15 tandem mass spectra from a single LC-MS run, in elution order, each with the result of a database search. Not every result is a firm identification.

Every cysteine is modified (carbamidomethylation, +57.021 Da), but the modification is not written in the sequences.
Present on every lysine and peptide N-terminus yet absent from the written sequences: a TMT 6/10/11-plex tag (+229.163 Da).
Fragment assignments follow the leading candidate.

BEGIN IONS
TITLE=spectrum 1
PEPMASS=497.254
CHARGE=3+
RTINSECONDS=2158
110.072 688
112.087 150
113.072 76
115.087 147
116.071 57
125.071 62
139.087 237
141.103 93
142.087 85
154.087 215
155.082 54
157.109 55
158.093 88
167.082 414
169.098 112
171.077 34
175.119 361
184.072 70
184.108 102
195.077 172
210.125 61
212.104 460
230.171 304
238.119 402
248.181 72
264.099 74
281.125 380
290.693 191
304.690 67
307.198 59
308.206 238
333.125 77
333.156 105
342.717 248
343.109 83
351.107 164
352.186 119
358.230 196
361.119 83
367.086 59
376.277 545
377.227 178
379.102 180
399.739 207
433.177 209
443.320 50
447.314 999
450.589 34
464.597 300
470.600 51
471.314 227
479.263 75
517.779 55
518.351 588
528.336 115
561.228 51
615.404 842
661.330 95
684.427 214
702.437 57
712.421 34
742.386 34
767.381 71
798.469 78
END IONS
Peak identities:
* 110.072 = Imm-H
* 112.087 = Imm-R-NH3
* 157.109 = y1-H2O
* 158.093 = y1-NH3
* 175.119 = y1
* 230.171 = whole tag
* 304.690 = b3++
* 358.230 = b1
* 433.177 = y7-NH3++
* 443.320 = a2
* 464.597 = precursor-H3PO4+++
* 471.314 = b2
* 517.779 = y9-H3PO4++
Possible peptides:
1) QLHGES(+79.97)PTRR [55%]
2) QLHGESPT(+79.97)RR [30%]
These differ only in where the modification sits.
Source protein: Regulating synaptic membrane exocytosis protein 2 (Rims2, Q9EQZ7) | Species: Mus musculus

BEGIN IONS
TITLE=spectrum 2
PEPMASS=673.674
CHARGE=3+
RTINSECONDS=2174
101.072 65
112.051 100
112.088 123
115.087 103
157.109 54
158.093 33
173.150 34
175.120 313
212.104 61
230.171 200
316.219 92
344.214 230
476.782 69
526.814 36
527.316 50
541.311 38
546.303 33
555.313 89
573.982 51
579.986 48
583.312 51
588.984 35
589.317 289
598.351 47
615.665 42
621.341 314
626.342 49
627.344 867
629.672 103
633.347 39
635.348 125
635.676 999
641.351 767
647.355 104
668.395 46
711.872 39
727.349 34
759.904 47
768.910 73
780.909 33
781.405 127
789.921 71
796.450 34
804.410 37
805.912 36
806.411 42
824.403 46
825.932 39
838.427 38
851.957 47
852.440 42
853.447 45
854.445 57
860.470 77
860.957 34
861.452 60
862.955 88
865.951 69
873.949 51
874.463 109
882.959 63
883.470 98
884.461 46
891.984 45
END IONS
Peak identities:
* 101.072 = Imm-Q
* 112.088 = Imm-R-NH3
* 157.109 = y1-H2O
* 158.093 = y1-NH3
* 175.120 = y1
* 230.171 = whole tag
* 316.219 = a1
* 344.214 = b1
* 476.782 = b6++
* 527.316 = a3
* 555.313 = b3
* 668.395 = b4
* 796.450 = b5
Possible peptides:
1) NPNIQRQPSRQS(+79.97)ER [45%]
2) NPNIQRQPS(+79.97)RQSER [45%]
These differ only in where the modification sits.
Source protein: Ras/Rap GTPase-activating protein SynGAP (Syngap1, F6SEU4) | Species: Mus musculus

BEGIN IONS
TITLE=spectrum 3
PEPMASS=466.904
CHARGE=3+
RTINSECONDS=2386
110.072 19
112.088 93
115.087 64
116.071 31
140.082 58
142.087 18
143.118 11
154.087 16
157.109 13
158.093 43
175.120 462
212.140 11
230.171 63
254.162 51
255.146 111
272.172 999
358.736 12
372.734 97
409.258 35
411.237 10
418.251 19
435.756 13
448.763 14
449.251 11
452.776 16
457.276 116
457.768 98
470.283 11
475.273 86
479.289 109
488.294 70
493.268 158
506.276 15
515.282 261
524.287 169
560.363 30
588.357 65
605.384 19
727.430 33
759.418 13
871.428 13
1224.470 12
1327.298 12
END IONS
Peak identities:
* 112.088 = Imm-R-NH3
* 157.109 = y1-H2O
* 158.093 = y1-NH3
* 175.120 = y1
* 230.171 = whole tag
* 254.162 = y2-H2O
* 255.146 = y2-NH3
* 272.172 = y2
* 372.734 = b5++
* 418.251 = b2
* 457.768 = b7-H3PO4++
* 475.273 = b3
* 515.282 = b8-H3PO4++
* 560.363 = a4
* 588.357 = b4
* 727.430 = b5-NH3
Possible peptides:
1) STGLRTS(+79.97)DPR [70%]
2) STGLRT(+79.97)SDPR [25%]
These differ only in where the modification sits.
Source protein: Glutaminase kidney isoform, mitochondrial (Gls, D3Z7P3) | Species: Mus musculus

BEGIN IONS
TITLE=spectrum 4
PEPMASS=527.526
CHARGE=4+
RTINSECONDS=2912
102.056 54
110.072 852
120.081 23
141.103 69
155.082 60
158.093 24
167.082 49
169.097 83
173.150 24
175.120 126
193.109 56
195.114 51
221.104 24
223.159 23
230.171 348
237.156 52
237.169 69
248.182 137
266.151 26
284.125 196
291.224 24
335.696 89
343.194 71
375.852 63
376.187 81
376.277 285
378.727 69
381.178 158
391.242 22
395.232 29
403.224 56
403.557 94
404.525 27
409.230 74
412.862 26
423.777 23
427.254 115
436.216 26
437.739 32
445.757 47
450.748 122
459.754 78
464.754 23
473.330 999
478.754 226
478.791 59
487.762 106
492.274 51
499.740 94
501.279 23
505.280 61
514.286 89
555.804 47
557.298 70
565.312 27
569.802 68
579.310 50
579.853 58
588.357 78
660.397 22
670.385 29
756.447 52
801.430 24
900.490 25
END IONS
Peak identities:
* 110.072 = Imm-H
* 120.081 = Imm-F
* 141.103 = int PA-CO
* 169.097 = int PA
* 195.114 = int PP
* 230.171 = whole tag
* 237.156 = b2++
* 237.169 = y2++
* 266.151 = int PPA
* 284.125 = int PAD
* 335.696 = b4-H3PO4++
* 376.277 = y1
* 378.727 = y5++
* 381.178 = int PPAD
* 409.230 = b5-H3PO4++
* 427.254 = y6++
* 459.754 = b6-H3PO4++
* 473.330 = y2
* 499.740 = b6-H2O++
* 588.357 = y3
* 670.385 = b4-H3PO4
* 756.447 = y5
Possible peptides:
1) RSQS(+79.97)FTHTPPADPK [85%]
2) RS(+79.97)QSFTHTPPADPK [15%]
These differ only in where the modification sits.
Cleavages seen: 6 of 13 | Source protein: Centrosomal protein of 170 kDa protein B (Cep170b, Q80U49) | Species: Mus musculus | Residues the ladder does not order: R1-S2, Q3-T8, P10-A11

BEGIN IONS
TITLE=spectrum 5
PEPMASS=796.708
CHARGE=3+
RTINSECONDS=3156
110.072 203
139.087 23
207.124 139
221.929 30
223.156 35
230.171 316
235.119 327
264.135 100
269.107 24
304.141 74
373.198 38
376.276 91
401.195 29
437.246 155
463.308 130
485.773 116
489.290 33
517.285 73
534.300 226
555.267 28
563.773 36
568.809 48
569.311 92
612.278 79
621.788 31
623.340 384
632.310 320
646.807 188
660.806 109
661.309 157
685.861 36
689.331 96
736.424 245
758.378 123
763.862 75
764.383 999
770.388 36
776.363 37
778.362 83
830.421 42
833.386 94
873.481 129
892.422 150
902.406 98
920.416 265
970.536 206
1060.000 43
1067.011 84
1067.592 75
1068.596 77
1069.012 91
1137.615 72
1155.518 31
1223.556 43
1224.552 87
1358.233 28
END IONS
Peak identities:
* 110.072 = Imm-H
* 207.124 = int PH-CO
* 223.156 = y2-H2O++
* 230.171 = whole tag
* 235.119 = int PH
* 376.276 = y1
* 437.246 = y5++
* 463.308 = y2
* 485.773 = y6++
* 489.290 = a3
* 517.285 = b3
* 534.300 = y7++
* 568.809 = y8-H3PO4++
* 612.278 = b11-H3PO4++
* 623.340 = y3
* 632.310 = b4
* 660.806 = b12-H3PO4++
* 661.309 = b12-H3PO4++ isotope
* 685.861 = y10-H3PO4++
* 689.331 = b5
* 736.424 = y4
* 776.363 = b6
* 778.362 = y11++
* 833.386 = b7
* 873.481 = y5
* 892.422 = a8
* 902.406 = b8-H2O
* 920.416 = b8
* 970.536 = y6
* 1067.592 = y7
* 1068.596 = y7 isotope
* 1223.556 = b11-H3PO4
Possible peptides:
1) GTEDGSGSPHS(+79.97)PPHLCSK [99%]
Cleavages seen: 13 of 17 | Source protein: Serine/threonine-protein kinase WNK1 (Wnk1, P83741) | Species: Mus musculus | Residues the ladder does not order: G1-E3, P9-S11

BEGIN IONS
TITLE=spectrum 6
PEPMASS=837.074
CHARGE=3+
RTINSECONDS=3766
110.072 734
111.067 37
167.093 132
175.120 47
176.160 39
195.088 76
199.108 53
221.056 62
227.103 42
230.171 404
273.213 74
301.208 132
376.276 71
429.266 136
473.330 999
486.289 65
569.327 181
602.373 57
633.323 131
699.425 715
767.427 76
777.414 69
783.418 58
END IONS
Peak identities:
* 110.072 = Imm-H
* 167.093 = int GH-CO
* 195.088 = int GH
* 199.108 = int PT
* 227.103 = int PE
* 230.171 = whole tag
* 273.213 = a1
* 301.208 = b1
* 376.276 = y1
* 429.266 = b2
* 473.330 = y2
* 486.289 = b3
* 569.327 = b4-CH4SO
* 602.373 = y3
* 633.323 = b4
* 699.425 = y4
* 767.427 = b6-CH4SO
Possible peptides:
1) AQGM(+15.99)PTLTSTSS(+79.97)EGHPEPK [20%]
2) AQGM(+15.99)PT(+79.97)LTSTSSEGHPEPK [20%]
3) AQGM(+15.99)PTLTSTS(+79.97)SEGHPEPK [15%]
4) AQGM(+15.99)PTLTS(+79.97)TSSEGHPEPK [15%]
5) something unlisted [30%]
These differ only in where the modification sits.

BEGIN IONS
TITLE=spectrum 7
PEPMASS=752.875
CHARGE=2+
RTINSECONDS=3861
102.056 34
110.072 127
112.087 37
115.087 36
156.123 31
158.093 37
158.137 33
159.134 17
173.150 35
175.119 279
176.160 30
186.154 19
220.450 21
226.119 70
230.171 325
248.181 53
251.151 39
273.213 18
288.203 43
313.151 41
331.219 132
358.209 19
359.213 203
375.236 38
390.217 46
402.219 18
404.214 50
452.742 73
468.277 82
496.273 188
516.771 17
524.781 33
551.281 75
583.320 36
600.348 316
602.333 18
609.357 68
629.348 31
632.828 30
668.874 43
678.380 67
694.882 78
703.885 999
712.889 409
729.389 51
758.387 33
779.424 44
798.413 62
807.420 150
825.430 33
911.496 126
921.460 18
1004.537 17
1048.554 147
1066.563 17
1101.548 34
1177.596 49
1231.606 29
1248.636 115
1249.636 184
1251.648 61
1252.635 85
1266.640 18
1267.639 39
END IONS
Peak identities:
* 102.056 = Imm-E
* 110.072 = Imm-H
* 112.087 = Imm-R-NH3
* 158.093 = y1-NH3
* 175.119 = y1
* 226.119 = int PQ
* 230.171 = whole tag
* 251.151 = int HL
* 288.203 = y2
* 313.151 = int PQS
* 331.219 = a1
* 358.209 = y3-NH3
* 359.213 = b1
* 375.236 = y3
* 404.214 = b5-H3PO4++
* 452.742 = b6-H3PO4++
* 468.277 = a2
* 496.273 = b2
* 516.771 = b7-H3PO4++
* 524.781 = y9-H3PO4++
* 583.320 = y5-NH3
* 600.348 = y5
* 609.357 = b3
* 678.380 = b4-H3PO4
* 703.885 = precursor-H3PO4++
* 729.389 = y6
* 798.413 = y7-H3PO4
* 807.420 = b5-H3PO4
* 911.496 = y8-H3PO4
* 1048.554 = y9-H3PO4
Possible peptides:
1) EHLS(+79.97)EPQSLR [99%]
Cleavages seen: 8 of 9 | Source protein: Brefeldin A-inhibited guanine nucleotide-exchange protein 3 (Arfgef3, Q3UGY8) | Species: Mus musculus | Residues the ladder does not order: P6-Q7

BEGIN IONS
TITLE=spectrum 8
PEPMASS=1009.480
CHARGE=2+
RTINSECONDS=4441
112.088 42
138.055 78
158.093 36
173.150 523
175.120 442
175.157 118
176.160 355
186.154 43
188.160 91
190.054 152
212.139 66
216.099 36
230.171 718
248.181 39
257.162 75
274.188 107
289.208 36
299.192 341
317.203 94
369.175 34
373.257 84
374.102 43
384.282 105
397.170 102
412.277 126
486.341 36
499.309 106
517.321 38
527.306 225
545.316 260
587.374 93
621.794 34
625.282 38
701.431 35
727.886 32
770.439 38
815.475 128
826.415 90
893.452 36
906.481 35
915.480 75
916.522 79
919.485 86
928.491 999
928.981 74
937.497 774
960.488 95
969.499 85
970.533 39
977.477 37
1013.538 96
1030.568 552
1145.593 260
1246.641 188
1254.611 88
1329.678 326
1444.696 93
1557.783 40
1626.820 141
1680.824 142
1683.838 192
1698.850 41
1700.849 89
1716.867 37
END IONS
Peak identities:
* 112.088 = Imm-R-NH3
* 158.093 = y1-NH3
* 175.120 = y1
* 230.171 = whole tag
* 257.162 = y2-NH3
* 274.188 = y2
* 369.175 = a1
* 373.257 = y3
* 397.170 = b1
* 412.277 = b2-H3PO4
* 486.341 = y4
* 527.306 = b3-H3PO4
* 625.282 = b3
* 701.431 = y6
* 815.475 = y7
* 916.522 = y8
* 960.488 = precursor-H3PO4++
* 977.477 = precursor-CH4SO++
* 1013.538 = y9-NH3
* 1030.568 = y9
* 1145.593 = y10
* 1246.641 = y11
* 1329.678 = y12-CH4SO
* 1557.783 = y14-CH4SO
Possible peptides:
1) S(+79.97)LDM(+15.99)TDNTNSQLVVR [99%]
Cleavages seen: 12 of 14 | Source protein: Rho guanine nucleotide exchange factor 7 (Arhgef7, Q9ES28) | Species: Mus musculus | Residues the ladder does not order: L2-D3, S10-Q11

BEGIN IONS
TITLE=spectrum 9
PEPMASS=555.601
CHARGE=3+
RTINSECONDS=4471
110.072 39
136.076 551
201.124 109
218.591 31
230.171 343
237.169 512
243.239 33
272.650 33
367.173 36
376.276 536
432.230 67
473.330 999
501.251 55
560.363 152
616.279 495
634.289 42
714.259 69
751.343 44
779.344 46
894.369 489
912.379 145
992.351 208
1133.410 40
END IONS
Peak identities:
* 136.076 = Imm-Y
* 201.124 = int LS
* 230.171 = whole tag
* 237.169 = y2++
* 376.276 = y1
* 432.230 = b2
* 473.330 = y2
* 501.251 = b3-H3PO4
* 560.363 = y3
* 616.279 = b4-H3PO4
* 714.259 = b4
* 779.344 = b5-H3PO4
* 894.369 = b6-H3PO4
* 992.351 = b6
Possible peptides:
1) SDS(+79.97)DYDLSPK [95%]
Cleavages seen: 6 of 9 | Residues the ladder does not order: S1-D2, S3-D4, Y5-D6

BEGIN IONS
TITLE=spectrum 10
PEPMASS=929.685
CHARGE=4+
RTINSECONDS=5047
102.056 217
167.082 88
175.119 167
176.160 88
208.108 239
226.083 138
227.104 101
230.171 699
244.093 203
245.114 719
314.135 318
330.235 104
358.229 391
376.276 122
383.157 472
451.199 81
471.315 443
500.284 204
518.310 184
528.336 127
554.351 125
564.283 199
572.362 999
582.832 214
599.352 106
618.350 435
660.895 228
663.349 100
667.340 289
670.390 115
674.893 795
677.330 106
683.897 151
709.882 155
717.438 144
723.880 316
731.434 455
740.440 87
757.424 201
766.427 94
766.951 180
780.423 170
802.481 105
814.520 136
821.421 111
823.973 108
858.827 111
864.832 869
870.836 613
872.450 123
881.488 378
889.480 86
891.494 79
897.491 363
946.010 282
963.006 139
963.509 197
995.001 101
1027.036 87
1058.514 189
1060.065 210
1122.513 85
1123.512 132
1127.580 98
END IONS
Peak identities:
* 102.056 = Imm-E
* 175.119 = y1
* 230.171 = whole tag
* 330.235 = a1
* 358.229 = b1
* 451.199 = y3
* 471.315 = b2
* 500.284 = y4-CH4SO
* 554.351 = b3-H2O
* 564.283 = y4
* 572.362 = b3
* 599.352 = y5-CH4SO
* 663.349 = y5
* 670.390 = y6-CH4SO
* 757.424 = y7-CH4SO
* 821.421 = y7
* 872.450 = y8-CH4SO
* 963.006 = b14-H3PO4++
* 963.509 = b14-H3PO4++ isotope
* 1027.036 = b15-H3PO4++
* 1058.514 = y10-CH4SO
* 1122.513 = y10
Possible peptides:
1) QLTPPEGS(+79.97)SKSEQDQAENEGEDSAVLM(+15.99)ER [35%]
2) QLTPPEGSSKS(+79.97)EQDQAENEGEDSAVLM(+15.99)ER [25%]
3) QLTPPEGSS(+79.97)KSEQDQAENEGEDSAVLM(+15.99)ER [25%]
4) something unlisted [15%]
These differ only in where the modification sits.
Source protein: Eukaryotic translation initiation factor 3 subunit C (Eif3c, Q8R1B4) | Species: Mus musculus

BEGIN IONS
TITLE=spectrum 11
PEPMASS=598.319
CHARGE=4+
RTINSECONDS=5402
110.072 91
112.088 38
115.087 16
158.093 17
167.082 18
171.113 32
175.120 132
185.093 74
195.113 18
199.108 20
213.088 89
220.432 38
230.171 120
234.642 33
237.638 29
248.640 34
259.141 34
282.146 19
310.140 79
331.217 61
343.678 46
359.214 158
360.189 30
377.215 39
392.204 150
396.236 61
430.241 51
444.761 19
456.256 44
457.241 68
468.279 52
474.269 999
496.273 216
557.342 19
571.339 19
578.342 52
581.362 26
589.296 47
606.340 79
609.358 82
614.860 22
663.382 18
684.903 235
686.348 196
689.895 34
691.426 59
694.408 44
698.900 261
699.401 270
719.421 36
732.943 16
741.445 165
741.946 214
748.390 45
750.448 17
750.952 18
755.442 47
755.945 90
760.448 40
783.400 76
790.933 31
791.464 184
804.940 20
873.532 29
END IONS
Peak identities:
* 110.072 = Imm-H
* 112.088 = Imm-R-NH3
* 158.093 = y1-NH3
* 167.082 = int SP-H2O
* 171.113 = int PT-CO
* 175.120 = y1
* 185.093 = int SP
* 195.113 = int PP
* 199.108 = int PT
* 213.088 = int PD
* 230.171 = whole tag
* 237.638 = y4++
* 248.640 = b2++
* 259.141 = y2-NH3
* 310.140 = int PPD
* 331.217 = a1
* 343.678 = y6++
* 359.214 = b1
* 360.189 = y3-NH3
* 377.215 = y3
* 392.204 = y7++
* 396.236 = b5-H3PO4++
* 444.761 = b6-H3PO4++
* 456.256 = y4-H2O
* 457.241 = y4-NH3
* 468.279 = a2
* 474.269 = y4
* 496.273 = b2
* 571.339 = b8-H3PO4++
* 581.362 = a3
* 589.296 = y5
* 606.340 = int PPRSPA
* 609.358 = b3
* 614.860 = b9-H3PO4++
* 663.382 = b10-H3PO4++
* 686.348 = y6
* 698.900 = b11-H3PO4++
* 699.401 = b11-H3PO4++ isotope
* 755.442 = b12-H3PO4++
* 783.400 = y7
* 791.464 = b5-H3PO4
Possible peptides:
1) EHLLS(+79.97)PPRSPALPPDPTTR [98%]
Cleavages seen: 9 of 18 | Source protein: Protein shisa-7 (Shisa7, Q8C3Q5) | Species: Mus musculus | Residues the ladder does not order: L4-L12

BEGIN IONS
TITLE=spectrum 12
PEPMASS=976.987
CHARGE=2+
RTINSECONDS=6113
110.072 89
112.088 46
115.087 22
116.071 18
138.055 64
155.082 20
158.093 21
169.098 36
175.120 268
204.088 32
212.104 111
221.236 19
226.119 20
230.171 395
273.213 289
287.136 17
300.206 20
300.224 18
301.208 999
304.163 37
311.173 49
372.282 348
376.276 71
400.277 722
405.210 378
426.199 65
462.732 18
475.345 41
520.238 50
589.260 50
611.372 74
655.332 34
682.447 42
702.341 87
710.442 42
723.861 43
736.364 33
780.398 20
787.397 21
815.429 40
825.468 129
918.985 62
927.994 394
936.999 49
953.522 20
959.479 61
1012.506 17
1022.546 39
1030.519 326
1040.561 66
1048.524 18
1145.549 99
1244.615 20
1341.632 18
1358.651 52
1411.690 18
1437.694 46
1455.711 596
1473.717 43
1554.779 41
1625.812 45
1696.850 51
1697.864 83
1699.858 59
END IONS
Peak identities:
* 112.088 = Imm-R-NH3
* 158.093 = y1-NH3
* 175.120 = y1
* 212.104 = int PN
* 230.171 = whole tag
* 273.213 = a1
* 287.136 = y2-NH3
* 301.208 = b1
* 304.163 = y2
* 311.173 = int VPN
* 372.282 = a2
* 400.277 = b2
* 405.210 = y3
* 426.199 = int PNVD
* 520.238 = y4
* 589.260 = y5-H3PO4
* 611.372 = b4
* 682.447 = a5
* 702.341 = y6-H3PO4
* 710.442 = b5
* 815.429 = y7-H3PO4
* 825.468 = b6
* 927.994 = precursor-H3PO4++
* 953.522 = b8
* 959.479 = y9-H3PO4
* 1022.546 = b9-H2O
* 1030.519 = y10-H3PO4
* 1040.561 = b9
* 1145.549 = y11-H3PO4
* 1244.615 = y12-H3PO4
* 1358.651 = y13-H3PO4
* 1455.711 = y14-H3PO4
* 1554.779 = y15-H3PO4
Possible peptides:
1) AVPNVDAGSIIS(+79.97)DTER [99%]
Cleavages seen: 11 of 15 | Source protein: Neurobeachin (Nbea, Q9EPN1) | Species: Mus musculus | Residues the ladder does not order: P3-N4, A7-G8, I10-S12

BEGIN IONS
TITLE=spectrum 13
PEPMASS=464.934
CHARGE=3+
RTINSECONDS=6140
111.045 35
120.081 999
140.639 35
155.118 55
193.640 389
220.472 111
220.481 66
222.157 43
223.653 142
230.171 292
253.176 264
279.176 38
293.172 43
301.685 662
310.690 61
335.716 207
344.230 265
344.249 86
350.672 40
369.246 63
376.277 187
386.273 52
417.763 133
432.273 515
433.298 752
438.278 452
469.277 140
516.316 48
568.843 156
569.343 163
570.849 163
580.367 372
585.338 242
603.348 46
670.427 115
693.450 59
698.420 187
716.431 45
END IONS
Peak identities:
* 120.081 = Imm-F
* 193.640 = b1++
* 230.171 = whole tag
* 301.685 = b3-H3PO4++
* 350.672 = b3++
* 376.277 = y1
* 386.273 = b1
* 432.273 = precursor-H3PO4+++
* 433.298 = y2
* 516.316 = b2-NH3
* 580.367 = y3
* 693.450 = y4
Possible peptides:
1) RFS(+79.97)LFGK [95%]
Cleavages seen: 5 of 6 | Residues the ladder does not order: F2-S3

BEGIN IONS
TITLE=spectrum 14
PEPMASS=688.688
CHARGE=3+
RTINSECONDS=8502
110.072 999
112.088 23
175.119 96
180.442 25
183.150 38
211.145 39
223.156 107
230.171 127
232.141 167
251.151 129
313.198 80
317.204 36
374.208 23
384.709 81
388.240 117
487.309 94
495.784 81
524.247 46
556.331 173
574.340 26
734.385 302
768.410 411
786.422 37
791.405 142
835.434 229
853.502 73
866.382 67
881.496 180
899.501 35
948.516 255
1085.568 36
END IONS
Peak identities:
* 110.072 = Imm-H
* 112.088 = Imm-R-NH3
* 175.119 = y1
* 183.150 = int PI-CO
* 211.145 = int PI
* 223.156 = int LH-CO
* 230.171 = whole tag
* 232.141 = y2
* 251.151 = int LH
* 317.204 = b1
* 374.208 = int PIY
* 388.240 = b2
* 487.309 = b3
* 524.247 = y4
* 556.331 = b4-H3PO4
* 734.385 = y6
* 768.410 = b6-H3PO4
* 835.434 = y7
* 866.382 = b6
* 881.496 = b7-H3PO4
* 948.516 = y8
* 1085.568 = y9
Possible peptides:
1) SAVS(+79.97)PDLHITPIYEGR [99%]
Cleavages seen: 11 of 15 | Source protein: Plakophilin-4 (Pkp4, Q68FH0) | Species: Mus musculus | Residues the ladder does not order: S4-D6, P11-I12, Y13-E14

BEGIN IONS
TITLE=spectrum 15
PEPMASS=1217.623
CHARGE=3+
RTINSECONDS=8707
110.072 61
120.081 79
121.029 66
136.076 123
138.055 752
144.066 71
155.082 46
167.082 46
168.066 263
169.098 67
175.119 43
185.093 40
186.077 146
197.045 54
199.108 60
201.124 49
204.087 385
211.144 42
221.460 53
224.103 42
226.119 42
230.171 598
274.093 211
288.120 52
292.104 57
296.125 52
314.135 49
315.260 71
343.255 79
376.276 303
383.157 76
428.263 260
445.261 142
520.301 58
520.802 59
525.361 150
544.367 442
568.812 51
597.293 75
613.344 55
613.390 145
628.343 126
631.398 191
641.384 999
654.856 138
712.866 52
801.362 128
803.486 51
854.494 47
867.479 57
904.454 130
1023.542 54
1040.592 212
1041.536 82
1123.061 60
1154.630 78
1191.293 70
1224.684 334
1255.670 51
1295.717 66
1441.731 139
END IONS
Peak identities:
* 120.081 = Imm-F
* 167.082 = int SP-H2O
* 169.098 = int AP
* 185.093 = int SP
* 201.124 = int SL
* 230.171 = whole tag
* 288.120 = int TAD
* 296.125 = int PES-H2O
* 314.135 = int PES
* 376.276 = y1
* 445.261 = b3
* 520.802 = y9-H3PO4++
* 544.367 = y3
* 597.293 = int PVPESS
* 613.390 = y4-H2O
* 631.398 = y4
* 641.384 = b5
* 803.486 = y6
* 867.479 = b7
* 1023.542 = b9-H2O
* 1040.592 = y9-H3PO4
* 1041.536 = b9
* 1154.630 = b10
* 1224.684 = y11-H3PO4
* 1255.670 = b11
* 1295.717 = y12-H3PO4
* 1441.731 = b13
Possible peptides:
1) GASPVPESSLTADLLSVDAFAAPSPAS(+79.97)TASPAK [70%]
2) GASPVPESSLTADLLSVDAFAAPS(+79.97)PASTASPAK [10%]
3) something unlisted [20%]
These differ only in where the modification sits.

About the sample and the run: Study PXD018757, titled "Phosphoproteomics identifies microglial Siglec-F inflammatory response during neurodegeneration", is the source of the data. The sample was taken from Mus musculus. Urea lysis, trypsin digestion, TMT 6/10-plex labelling, pTyr IP plus IMAC, pSer/pThr motif IP, high-pH fractionation, Fe-NTA; nanoLC-MS/MS on Q Exactive Plus/HF-X Orbitrap, HCD. The proteins had been digested by trypsin. The technique used to fragment the peptides was HCD.